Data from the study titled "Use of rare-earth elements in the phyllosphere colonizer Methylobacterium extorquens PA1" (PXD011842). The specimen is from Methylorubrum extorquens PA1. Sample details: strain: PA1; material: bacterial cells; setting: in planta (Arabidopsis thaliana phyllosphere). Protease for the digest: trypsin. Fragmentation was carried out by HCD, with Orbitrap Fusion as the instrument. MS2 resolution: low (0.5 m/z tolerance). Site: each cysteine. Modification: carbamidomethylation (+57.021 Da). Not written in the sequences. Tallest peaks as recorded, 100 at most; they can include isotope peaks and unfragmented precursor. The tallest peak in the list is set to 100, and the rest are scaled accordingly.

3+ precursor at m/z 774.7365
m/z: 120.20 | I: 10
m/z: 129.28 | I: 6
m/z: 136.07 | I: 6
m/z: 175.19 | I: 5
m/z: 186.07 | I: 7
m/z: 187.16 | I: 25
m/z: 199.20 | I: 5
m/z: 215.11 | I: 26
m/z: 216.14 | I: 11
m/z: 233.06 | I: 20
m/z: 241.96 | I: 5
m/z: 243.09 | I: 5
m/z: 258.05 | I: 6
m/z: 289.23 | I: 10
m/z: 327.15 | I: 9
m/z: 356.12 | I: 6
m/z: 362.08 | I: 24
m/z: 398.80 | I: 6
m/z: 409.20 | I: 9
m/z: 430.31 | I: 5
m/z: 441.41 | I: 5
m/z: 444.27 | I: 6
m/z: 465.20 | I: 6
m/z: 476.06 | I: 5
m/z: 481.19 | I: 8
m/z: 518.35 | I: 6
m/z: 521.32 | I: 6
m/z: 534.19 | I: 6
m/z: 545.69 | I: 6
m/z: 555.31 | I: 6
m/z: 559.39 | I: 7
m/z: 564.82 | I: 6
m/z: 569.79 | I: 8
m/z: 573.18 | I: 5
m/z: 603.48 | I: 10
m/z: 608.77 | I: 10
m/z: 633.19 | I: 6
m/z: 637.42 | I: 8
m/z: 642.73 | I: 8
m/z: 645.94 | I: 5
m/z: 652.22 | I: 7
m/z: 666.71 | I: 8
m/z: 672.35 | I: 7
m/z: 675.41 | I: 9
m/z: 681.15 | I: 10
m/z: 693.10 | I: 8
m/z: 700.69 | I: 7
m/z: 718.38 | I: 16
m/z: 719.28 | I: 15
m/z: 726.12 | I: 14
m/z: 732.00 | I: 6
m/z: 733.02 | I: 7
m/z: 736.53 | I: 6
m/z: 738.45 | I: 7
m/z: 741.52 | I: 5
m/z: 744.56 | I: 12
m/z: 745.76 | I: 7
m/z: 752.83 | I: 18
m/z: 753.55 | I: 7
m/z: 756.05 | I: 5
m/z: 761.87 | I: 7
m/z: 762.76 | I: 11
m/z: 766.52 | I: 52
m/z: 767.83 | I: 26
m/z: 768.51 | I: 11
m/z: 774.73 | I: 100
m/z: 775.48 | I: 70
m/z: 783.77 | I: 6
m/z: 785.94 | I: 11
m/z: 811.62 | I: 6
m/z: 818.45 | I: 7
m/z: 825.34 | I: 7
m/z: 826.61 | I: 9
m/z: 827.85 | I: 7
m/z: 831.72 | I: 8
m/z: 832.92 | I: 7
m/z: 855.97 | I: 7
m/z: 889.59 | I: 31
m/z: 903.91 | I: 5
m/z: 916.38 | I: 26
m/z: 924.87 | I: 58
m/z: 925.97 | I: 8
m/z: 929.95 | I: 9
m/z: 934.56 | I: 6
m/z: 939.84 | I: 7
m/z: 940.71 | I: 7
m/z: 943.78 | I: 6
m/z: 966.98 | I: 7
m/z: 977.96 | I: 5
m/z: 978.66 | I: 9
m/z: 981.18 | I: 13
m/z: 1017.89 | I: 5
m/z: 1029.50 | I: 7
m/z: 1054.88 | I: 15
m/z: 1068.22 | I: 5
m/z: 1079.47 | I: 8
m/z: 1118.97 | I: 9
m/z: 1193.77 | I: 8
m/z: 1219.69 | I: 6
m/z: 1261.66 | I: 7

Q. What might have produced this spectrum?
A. TLFIANEENATTTVVDAQTRK
Chance of being right: 0.99
Close rivals: -

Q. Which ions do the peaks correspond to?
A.
mz,ion
120.20,Imm-F
187.16,a(2)
215.11,b(2)
362.08,b(3)
603.48,y(5)
645.94,y(12)(2+)
718.38,y(6)
753.55,b(14)(2+)
767.83,y(14)(2+)
916.38,y(8)
924.87,y(17)(2+)
981.18,y(18)(2+)
1219.69,y(11)